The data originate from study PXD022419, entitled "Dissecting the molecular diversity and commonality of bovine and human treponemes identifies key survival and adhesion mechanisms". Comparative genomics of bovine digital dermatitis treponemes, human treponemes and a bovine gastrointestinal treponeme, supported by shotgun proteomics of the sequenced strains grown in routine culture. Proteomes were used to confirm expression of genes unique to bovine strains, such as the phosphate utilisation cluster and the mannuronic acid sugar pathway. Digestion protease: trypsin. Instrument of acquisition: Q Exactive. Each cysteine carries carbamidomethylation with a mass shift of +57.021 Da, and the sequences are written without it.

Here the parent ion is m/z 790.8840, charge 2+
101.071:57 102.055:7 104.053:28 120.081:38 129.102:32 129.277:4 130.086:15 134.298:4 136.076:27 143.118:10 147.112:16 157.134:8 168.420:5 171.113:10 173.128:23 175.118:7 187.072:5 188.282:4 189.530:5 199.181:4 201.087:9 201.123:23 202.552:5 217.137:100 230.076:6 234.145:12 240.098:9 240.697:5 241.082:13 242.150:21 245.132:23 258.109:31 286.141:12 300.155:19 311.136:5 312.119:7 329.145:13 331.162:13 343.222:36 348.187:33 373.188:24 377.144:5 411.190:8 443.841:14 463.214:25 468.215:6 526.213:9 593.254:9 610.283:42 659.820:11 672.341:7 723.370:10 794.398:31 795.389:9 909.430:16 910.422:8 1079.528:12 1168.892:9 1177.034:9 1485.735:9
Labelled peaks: 101.071 Imm-Q; 102.055 Imm-E; 104.053 Imm-M; 120.081 Imm-F; 129.102 y1-H2O+; 130.086 y1-NH3+; 143.118 internal AV-CO; 147.112 y1+; 171.113 internal AV; 187.072 internal DA; 201.087 internal EA; 217.137 a2+; 230.076 internal DN; 234.145 y2+; 240.098 internal QE-H2O; 242.150 internal LQ; 245.132 b2+; 258.109 internal QE; 286.141 internal AVD; 300.155 internal EAV; 311.136 internal QEA-H2O; 329.145 internal QEA; 331.162 y3-NH3+; 348.187 y3+; 373.188 b3+; 377.144 internal FDN; 463.214 y4+; 593.254 y5-NH3+; 610.283 y5+; 659.820 y12-H2O++; 672.341 b6+; 723.370 y6+; 794.398 y7+; 909.430 y8+; 1079.528 y10+
Peptide call: MLQEAVDALFDNSK
Confidence: 99%
Next best: nothing close
PTMs: none; Monoisotopic mass: 1579.7552 Da; Precursor error: -1.1 ppm; Share of listed intensity explained: 73%; Measured neutral mass: 1579.753 Da; Residues whose order the peaks leave open: M1-L2, A5-V6